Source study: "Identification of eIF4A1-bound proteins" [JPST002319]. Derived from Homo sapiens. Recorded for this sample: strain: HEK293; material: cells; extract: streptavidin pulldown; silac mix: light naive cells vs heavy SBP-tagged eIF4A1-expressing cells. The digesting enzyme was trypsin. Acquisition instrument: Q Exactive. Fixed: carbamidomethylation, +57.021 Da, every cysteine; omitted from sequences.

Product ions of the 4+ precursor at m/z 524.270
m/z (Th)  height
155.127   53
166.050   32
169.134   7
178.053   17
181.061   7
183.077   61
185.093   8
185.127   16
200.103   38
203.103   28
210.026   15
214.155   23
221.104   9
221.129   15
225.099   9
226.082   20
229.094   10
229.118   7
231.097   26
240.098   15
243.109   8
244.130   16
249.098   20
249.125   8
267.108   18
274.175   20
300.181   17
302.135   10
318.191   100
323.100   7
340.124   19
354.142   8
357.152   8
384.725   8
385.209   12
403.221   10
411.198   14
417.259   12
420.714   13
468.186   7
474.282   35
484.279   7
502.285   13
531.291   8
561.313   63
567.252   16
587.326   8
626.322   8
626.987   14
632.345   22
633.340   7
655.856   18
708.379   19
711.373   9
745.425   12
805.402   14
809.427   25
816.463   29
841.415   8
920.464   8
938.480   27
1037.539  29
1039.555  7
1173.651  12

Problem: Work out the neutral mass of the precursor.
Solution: 2093.051 Da = 4 × (m/z − 1.00728).

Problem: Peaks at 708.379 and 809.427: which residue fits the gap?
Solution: The match is threonine (T): gap 101.048, residue mass 101.048.

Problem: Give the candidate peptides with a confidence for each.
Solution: AQQNNVEHK(+8.01)VETFSGVYK(+8.01) (confident, 99%)

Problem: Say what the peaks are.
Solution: 155.127: y1+ | 183.077: b2-NH3+ | 200.103: b2+ | 203.103: int. ET-CO | 221.129: int. TF-CO | 229.094: int. NN | 229.118: int. VE | 231.097: int. ET | 243.109: int. QN | 244.130: int. SGV | 249.098: int. EH-H2O | 249.125: int. TF | 267.108: int. EH | 274.175: int. HK(+8.01) | 300.181: y2-H2O+ | 318.191: y2+ | 357.152: int. QNN | 385.209: int. EHK(+8.01)-H2O | 403.221: int. EHK(+8.01) | 417.259: y3+ | 474.282: y4+ | 502.285: int. VEHK(+8.01) | 561.313: y5+ | 587.326: y10++ | 655.856: y11++ | 708.379: y6+ | 711.373: y12-H2O++ | 809.427: y7+ | 920.464: y8-H2O+ | 938.480: y8+ | 1037.539: y9+ | 1173.651: y10+

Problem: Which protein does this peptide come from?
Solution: Small ribosomal subunit protein eS7 (RPS7, P62081), residues 161 to 178.